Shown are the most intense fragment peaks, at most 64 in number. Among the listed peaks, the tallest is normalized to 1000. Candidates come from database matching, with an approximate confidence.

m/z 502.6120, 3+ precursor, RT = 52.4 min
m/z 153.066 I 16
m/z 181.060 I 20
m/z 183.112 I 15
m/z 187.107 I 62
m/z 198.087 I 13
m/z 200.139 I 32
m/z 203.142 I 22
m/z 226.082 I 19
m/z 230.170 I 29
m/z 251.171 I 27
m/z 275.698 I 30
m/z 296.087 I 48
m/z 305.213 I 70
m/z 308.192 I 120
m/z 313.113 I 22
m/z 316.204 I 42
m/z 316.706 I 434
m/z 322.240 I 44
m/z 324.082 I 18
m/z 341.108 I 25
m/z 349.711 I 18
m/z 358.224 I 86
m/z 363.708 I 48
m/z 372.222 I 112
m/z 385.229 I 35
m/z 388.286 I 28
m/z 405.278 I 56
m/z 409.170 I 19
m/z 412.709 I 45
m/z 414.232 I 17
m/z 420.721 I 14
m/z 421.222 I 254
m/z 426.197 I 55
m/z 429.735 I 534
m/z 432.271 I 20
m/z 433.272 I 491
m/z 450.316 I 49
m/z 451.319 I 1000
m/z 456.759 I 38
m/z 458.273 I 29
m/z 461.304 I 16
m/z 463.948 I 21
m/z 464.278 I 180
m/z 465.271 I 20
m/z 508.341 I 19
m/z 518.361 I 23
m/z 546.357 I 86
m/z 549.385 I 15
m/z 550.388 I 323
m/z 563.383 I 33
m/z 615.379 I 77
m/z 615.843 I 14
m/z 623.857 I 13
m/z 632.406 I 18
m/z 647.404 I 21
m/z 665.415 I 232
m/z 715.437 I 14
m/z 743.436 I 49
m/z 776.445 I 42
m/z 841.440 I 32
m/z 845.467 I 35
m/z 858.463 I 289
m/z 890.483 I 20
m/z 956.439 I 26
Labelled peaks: y2++ = 275.698, tag ion = 305.213, a1 = 405.278, b1 = 433.272, y1 = 451.319, a2 = 518.361, b2 = 546.357, y2 = 550.388, b3-H3PO4 = 615.379, y3-H2O = 647.404, y3 = 665.415, b4-H3PO4 = 743.436, y4-NH3 = 776.445, b5-H3PO4 = 858.463, b5 = 956.439
What it could be:
  (+304.21)-QIS(+79.97)QDVK(+304.21), confident
Mass error: -0.4 ppm
Intensity explained: 50%
Bonds covered: 5 of 6
From protein: AMP deaminase 2 (AMPD2, Q01433)
Protein positions: 112-118

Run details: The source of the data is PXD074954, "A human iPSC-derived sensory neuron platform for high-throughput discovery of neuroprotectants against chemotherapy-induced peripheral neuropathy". The sample originates from Homo sapiens. SDS lysis, reduction/alkylation, methanol/chloroform precipitation, Lys-C/trypsin digestion, Fe-NTA phosphopeptide enrichment, TMTpro 18plex labelling, high-pH reversed-phase fractionation into 24 fractions, LC-MS/MS on Orbitrap Ascend. Sample details: run type: fraction series; extract: Fe-NTA phosphopeptide enrichment; fraction: 6. Digested with trypsin. Acquisition details: instrument Orbitrap Ascend, fragmentation HCD.